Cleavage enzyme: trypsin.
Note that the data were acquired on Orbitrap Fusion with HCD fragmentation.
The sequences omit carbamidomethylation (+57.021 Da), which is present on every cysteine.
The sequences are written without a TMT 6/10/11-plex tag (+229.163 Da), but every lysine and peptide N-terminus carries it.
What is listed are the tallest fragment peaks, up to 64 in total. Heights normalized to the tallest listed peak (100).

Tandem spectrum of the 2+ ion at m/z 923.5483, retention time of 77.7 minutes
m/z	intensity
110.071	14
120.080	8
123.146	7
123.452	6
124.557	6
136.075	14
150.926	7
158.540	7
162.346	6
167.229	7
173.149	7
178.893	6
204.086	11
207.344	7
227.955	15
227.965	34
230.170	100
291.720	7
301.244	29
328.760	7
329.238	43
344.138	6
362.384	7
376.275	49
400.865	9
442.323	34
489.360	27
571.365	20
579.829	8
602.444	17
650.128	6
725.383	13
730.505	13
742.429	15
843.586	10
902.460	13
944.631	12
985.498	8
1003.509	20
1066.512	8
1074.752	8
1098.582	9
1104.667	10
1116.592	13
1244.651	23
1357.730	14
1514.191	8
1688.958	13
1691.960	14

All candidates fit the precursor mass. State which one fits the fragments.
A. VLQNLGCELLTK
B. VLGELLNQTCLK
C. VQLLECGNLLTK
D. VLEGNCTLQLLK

Option D: VLEGNCTLQLLK. Ion types: b and y; matched: 3 for A, 5 for B, 2 for C and 16 for D.

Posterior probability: 0.99
Assignments:
mz,ion
230.170,tag ion
376.275,y1+
329.238,b1+
442.323,b2+
301.244,a1+
489.360,y2+
1244.651,b9+
571.365,b3+
1003.509,b7+
602.444,y3+
742.429,b5+
1357.730,b10+
1116.592,b8+
730.505,y4+
902.460,b6+
944.631,y6+
1104.667,y7+
843.586,y5+
1098.582,b8-H2O+
985.498,b7-H2O+